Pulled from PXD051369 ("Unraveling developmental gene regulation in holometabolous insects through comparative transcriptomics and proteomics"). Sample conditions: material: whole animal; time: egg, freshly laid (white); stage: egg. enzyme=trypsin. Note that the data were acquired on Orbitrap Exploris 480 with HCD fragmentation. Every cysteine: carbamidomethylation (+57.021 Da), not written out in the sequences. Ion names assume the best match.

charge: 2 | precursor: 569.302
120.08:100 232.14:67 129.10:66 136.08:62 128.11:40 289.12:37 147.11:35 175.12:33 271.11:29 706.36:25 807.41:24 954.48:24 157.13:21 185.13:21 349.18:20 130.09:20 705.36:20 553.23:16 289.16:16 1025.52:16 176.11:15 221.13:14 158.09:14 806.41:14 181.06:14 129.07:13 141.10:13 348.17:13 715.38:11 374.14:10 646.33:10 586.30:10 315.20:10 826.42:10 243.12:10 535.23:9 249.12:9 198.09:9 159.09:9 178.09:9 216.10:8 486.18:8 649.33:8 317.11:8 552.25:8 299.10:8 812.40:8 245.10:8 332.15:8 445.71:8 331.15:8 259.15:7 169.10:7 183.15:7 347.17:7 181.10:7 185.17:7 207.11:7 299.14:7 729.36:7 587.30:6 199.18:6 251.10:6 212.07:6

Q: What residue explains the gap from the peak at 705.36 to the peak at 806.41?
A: gap=101.05; residue=threonine (T); residue mass=101.05

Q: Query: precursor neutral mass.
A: 1136.589 Da, which is the difference m/z − 1.00728 multiplied by 2.

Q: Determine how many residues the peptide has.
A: Its length is 11 residues.

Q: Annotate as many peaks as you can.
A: 175.12 (y1 +R), 232.14 (y2 +G), 705.36 (y7), 806.41 (y8 +T), 185.13 (b2 +IA), 158.09 (y1-NH3), 157.13 (a2), 120.08 (imm. F)

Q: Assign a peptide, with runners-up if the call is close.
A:
* IAFTGSTEVGR (99%)